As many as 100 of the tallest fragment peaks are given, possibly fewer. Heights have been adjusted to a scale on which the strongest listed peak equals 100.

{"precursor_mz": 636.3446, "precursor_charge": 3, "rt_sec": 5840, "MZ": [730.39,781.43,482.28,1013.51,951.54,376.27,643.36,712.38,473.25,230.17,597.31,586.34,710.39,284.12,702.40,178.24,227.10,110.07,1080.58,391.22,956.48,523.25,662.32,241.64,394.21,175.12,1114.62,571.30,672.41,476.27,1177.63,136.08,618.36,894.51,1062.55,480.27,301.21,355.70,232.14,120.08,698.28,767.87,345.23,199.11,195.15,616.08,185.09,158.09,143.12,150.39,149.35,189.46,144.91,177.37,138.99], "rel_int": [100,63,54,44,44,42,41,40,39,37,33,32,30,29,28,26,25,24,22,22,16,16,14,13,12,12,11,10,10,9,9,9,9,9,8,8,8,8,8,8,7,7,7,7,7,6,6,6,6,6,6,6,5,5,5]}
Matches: {"(+229.16)-QDLGSPEGIALDHLGR": 0.99}
Formula: C79[13C]4H136N23[15N]O27 | Calculated mass: 1906.0111 Da | Bonds covered: 14 of 15 | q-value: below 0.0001 | Protein: Nidogen 1 (NID1, A0ABI7YTU5) | Residues the ladder does not order: Q1-D2
Assigned peaks: [(110.07, "H immonium"), (158.09, "y1-NH3"), (175.12, "y1"), (185.09, "SP internal"), (199.11, "PE-CO internal"), (227.10, "PE internal"), (230.17, "tag ion"), (232.14, "y2"), (241.64, "y4 2+"), (284.12, "PEG internal"), (345.23, "y3"), (355.70, "y6 2+"), (391.22, "y7 2+"), (473.25, "b2"), (476.27, "y9 2+"), (482.28, "y4"), (586.34, "b3"), (597.31, "y5"), (643.36, "b4"), (702.40, "a5"), (710.39, "y6"), (712.38, "b5-H2O"), (730.39, "b5"), (781.43, "y7"), (894.51, "y8"), (951.54, "y9"), (956.48, "b7"), (1013.51, "b8"), (1080.58, "y10"), (1177.63, "y11")]

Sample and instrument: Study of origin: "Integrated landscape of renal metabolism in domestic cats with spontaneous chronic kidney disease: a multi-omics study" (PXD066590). The specimen is from Felis catus. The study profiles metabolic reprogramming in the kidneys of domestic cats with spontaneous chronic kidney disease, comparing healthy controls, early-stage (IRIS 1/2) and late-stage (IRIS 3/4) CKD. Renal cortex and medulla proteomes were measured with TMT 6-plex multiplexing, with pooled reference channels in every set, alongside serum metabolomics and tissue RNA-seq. Sample conditions: material: kidney cortex. The digesting enzyme was trypsin. MS used: Orbitrap Fusion Lumos.